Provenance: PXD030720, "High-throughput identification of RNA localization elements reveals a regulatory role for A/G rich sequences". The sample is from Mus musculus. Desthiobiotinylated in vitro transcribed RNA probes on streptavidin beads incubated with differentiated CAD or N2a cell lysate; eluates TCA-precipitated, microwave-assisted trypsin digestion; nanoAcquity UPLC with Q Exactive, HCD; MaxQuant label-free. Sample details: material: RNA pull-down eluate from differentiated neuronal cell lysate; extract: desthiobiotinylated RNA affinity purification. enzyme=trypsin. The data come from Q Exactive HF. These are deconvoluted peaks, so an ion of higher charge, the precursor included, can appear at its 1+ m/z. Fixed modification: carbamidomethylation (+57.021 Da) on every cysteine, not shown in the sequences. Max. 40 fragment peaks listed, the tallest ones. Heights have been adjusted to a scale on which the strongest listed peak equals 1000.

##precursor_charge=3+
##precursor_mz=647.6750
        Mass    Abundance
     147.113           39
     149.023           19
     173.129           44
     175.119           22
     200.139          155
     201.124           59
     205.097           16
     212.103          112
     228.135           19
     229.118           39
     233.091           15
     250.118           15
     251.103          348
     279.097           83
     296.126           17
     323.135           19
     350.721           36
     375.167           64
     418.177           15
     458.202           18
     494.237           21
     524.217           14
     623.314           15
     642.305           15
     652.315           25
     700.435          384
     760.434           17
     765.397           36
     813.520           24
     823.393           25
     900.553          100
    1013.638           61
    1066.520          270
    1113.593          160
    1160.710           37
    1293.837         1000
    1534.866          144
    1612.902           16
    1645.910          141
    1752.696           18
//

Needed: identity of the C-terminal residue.
Lysine, K.

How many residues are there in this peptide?
The peptide has 16 residues.

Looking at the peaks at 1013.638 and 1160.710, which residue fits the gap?
For a gap of 147.072, the match is phenylalanine (F), with residue mass 147.068.

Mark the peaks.
y1 147.113
y6 700.435
y6++ 350.721
y7 813.520
y8 900.553
y9 1013.638
y10 1160.710
y13 1534.866
b2 279.097
y14-NH3 1645.910
a2 251.103
internal PNY 375.167

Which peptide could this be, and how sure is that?
DYQPNYFLSIPITNKK [99%]